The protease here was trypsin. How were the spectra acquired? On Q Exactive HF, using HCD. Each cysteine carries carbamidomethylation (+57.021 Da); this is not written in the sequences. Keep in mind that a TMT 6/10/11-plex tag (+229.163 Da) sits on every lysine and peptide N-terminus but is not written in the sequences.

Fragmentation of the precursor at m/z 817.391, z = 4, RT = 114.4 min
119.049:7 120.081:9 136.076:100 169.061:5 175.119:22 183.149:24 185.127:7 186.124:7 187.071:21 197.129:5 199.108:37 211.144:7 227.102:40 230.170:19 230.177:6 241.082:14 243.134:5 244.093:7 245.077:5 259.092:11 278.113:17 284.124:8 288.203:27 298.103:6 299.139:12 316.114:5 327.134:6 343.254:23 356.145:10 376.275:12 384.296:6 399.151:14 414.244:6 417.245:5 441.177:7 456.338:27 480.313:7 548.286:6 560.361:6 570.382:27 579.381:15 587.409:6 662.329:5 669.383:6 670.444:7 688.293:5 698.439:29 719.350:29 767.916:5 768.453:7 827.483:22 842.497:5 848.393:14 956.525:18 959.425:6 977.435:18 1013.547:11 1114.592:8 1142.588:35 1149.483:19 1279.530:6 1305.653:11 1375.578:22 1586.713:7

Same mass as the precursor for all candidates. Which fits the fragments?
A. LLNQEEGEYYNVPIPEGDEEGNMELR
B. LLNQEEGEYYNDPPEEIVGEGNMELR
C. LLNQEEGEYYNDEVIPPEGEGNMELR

Which one? A, LLNQEEGEYYNVPIPEGDEEGNMELR.

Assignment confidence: very strong
Matched peaks: 175.119: y1 +R, 288.203: y2 +L, 417.245: y3 +E, 548.286: y4 +M, 662.329: y5 +N, 719.350: y6 +G, 848.393: y7 +E, 977.435: y8 +E, 1149.483: y10 +GD, 1375.578: y12 +PE, 688.293: y12++, 343.254: b1 +L, 456.338: b2 +L, 570.382: b3 +N, 698.439: b4 +Q, 827.483: b5 +E, 956.525: b6 +E, 1013.547: b7 +G, 1142.588: b8 +E, 1305.653: b9 +Y, 959.425: y8-H2O, 670.444: a4, 1114.592: a8, 169.061: EG-H2O internal, 183.149: PI-CO internal, 187.071: EG internal, 197.129: VP internal, 199.108: PE-CO internal, 211.144: PI internal, 227.102: PE internal, 241.082: EE-H2O internal, 243.134: EL internal, 245.077: DE internal, 259.092: EE internal, 278.113: YN internal, 284.124: PEG internal, 298.103: EEG-H2O internal, 299.139: YY-CO internal, 316.114: EEG internal, 327.134: YY internal, 399.151: PEGD internal, 441.177: YYN internal, 136.076: Y immonium, 230.170: whole tag